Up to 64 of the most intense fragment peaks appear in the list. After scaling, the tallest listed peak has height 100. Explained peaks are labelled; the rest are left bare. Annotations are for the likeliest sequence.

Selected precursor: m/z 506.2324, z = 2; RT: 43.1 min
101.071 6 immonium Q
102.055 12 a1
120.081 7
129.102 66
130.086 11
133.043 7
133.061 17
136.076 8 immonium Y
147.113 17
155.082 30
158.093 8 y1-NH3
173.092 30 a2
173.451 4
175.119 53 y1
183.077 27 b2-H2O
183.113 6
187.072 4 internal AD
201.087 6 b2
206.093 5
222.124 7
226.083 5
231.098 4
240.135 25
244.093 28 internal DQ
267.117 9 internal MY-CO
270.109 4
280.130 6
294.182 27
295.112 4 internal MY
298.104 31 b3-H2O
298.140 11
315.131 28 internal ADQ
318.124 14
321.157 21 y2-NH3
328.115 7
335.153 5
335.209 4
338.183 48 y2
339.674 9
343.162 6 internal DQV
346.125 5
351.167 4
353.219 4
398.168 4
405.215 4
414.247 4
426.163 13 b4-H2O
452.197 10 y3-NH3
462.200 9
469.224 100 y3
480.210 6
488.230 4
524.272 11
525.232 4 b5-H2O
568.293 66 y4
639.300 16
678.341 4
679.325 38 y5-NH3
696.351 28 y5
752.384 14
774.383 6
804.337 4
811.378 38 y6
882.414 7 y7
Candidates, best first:
1. EADQVMYR | 99%
Modifications: none | Calculated monoisotopic mass: 1010.4491 Da | Error: +1.1 ppm | Explained intensity: 62% | Bonds covered: 7 of 7 | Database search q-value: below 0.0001 | Protein: NH(3)-dependent NAD(+) synthetase (nadE, Q8REA7) | Location: 206-213 | Species: Fusobacterium nucleatum | Stretches of unproven order: none

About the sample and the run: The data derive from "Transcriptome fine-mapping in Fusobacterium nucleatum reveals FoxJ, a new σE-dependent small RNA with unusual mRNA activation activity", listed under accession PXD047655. The sample comes from Fusobacterium nucleatum subsp. nucleatum ATCC 23726. Experimental condition: strain: ATCC 23726; material: cells; genome: NZ_CP028109.1. The sample was digested using trypsin. For these measurements the instrument was Orbitrap Fusion and fragmentation was done by HCD.